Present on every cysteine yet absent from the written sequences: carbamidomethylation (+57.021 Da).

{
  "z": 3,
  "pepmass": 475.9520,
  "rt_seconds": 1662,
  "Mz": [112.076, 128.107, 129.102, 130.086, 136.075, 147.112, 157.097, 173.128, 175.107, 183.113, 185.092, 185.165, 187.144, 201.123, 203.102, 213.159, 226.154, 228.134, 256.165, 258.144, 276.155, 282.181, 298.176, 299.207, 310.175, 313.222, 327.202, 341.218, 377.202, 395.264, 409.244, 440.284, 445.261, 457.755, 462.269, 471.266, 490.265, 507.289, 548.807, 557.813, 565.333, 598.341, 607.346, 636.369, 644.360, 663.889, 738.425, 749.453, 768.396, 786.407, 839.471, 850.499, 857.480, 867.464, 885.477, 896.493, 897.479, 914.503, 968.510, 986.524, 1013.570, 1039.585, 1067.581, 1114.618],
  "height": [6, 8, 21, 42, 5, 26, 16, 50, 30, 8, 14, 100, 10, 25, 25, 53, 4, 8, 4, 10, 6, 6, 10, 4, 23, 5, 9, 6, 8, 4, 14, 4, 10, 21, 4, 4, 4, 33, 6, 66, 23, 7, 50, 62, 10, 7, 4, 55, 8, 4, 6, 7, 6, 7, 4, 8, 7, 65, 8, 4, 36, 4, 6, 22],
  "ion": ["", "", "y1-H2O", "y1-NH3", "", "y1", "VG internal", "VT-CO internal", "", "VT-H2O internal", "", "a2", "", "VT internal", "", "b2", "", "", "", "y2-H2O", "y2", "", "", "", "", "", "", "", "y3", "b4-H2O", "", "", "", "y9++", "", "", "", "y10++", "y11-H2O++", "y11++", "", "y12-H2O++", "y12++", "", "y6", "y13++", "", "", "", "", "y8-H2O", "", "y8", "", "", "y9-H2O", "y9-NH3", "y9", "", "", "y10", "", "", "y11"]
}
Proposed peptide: VLVTVGGRPGLTEK
ID confidence: almost certain
Modified residues: none
Calculated mass: 1424.8351 Da
Precursor error: -0.7 ppm
Matched intensity: 64%
Bond coverage: 10 of 13
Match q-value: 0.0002
Taxon: Homo sapiens

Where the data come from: Sample source (organism): Homo sapiens. Recorded for this sample: material: right atrium biopsy; clinical group: mitral valve regurgitation; fraction: 3. The enzyme used for digestion was trypsin. Fragmentation by HCD; spectra measured on Q Exactive.